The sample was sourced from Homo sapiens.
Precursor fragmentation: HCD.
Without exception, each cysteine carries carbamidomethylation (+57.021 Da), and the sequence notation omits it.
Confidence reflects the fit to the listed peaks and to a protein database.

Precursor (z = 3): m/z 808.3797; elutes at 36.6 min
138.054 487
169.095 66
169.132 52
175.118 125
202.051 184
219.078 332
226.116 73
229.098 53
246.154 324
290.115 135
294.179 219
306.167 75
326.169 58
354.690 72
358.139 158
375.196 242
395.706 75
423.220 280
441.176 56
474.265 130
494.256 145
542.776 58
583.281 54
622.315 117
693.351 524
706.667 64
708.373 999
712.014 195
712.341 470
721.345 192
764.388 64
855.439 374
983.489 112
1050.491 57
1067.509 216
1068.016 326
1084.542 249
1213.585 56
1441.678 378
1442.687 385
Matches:
#1 AM(+15.99)APPVEAGAAPMETQFPHVEAR: 99%
Matched intensity: 74%; Measured neutral mass: 2422.117 Da; Order not shown by the fragments: A1-M2, P4-V6, E7-A11, P12-M13
Fragment assignments: 169.10 [AP internal] | 175.12 [y1] | 219.08 [b2] | 226.12 [b3-64] | 229.10 [PM internal] | 246.15 [y2] | 290.12 [b3] | 294.18 [PPV internal] | 306.17 [y5^2+] | 326.17 [PVE internal] | 354.69 [y6^2+] | 358.14 [PME internal] | 375.20 [y3] | 423.22 [PPVE internal] | 474.27 [y4] | 494.26 [PPVEA internal] | 542.78 [y9^2+] | 583.28 [b6] | 708.37 [y6] | 712.01 [y20^3+] | 721.35 [y12^2+] | 855.44 [y7] | 983.49 [y8] | 1067.51 [y20^2+] | 1068.02 [y20^2+ iso1] | 1084.54 [y9] | 1213.59 [y10] | 1441.68 [y12] | 1442.69 [y12 iso1]